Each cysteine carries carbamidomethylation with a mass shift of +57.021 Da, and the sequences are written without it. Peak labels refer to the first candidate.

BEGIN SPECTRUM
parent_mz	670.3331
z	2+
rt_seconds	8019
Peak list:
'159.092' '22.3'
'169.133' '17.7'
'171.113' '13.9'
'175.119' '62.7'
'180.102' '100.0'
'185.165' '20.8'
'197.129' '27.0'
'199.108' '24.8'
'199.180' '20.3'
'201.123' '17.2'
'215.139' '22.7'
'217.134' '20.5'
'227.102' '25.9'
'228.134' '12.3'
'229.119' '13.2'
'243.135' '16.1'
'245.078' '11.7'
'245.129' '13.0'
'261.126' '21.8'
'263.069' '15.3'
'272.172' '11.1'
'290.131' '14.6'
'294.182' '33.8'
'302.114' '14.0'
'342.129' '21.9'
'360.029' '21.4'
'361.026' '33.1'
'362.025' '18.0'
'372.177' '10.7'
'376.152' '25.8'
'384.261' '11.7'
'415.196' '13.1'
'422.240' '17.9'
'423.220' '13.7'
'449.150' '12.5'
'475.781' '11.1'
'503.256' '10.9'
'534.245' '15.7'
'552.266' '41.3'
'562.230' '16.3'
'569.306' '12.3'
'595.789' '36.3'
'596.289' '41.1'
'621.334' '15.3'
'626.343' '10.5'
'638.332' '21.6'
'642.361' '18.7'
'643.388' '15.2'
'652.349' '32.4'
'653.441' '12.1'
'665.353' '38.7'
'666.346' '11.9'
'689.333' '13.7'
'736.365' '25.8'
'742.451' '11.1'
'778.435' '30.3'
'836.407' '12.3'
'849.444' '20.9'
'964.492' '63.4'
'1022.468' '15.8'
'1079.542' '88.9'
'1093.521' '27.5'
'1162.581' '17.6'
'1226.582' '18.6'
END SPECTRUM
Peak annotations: 294.182 (y2 +FK), 423.220 (y3 +E), 552.266 (y4 +E), 665.353 (y5 +I), 778.435 (y6 +L), 1079.542 (y8 +DW), 1226.582 (y9 +M[+15.9949]), 261.126 (b2 +IM[+15.9949]), 376.152 (b3 +D), 562.230 (b4 +W), 1162.581 (y9-CH4SO), 197.129 (b2-CH4SO), 638.332 (precursor-CH4SO²⁺), 372.177 (IEE internal), 415.196 (DWL internal), 449.150 (M[+15.9949]DW internal), 159.092 (immonium W)
Match: IM[+15.9949]DWLIEEFK (99%)
PTMs: oxidation on M2; Theoretical neutral mass: 1338.6530 Da; Error: -1.0 ppm; Share of listed intensity explained: 31%; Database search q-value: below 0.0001; Protein: Chaperone protein DnaK (dnaK, O67118); Stretches of unproven order: F9-K10

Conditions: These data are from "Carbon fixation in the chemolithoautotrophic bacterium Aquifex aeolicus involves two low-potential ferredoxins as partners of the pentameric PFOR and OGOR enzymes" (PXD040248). The sample comes from Aquifex aeolicus. The sample: strain: VF5; material: cells; medium: SME mineral medium with thiosulfate under H2/CO2; time: late exponential phase; extract: total protein extract (5% SDS), S-Trap digestion. The peptides result from digestion with trypsin. Peptides were fragmented with HCD and the spectra were recorded on Q Exactive.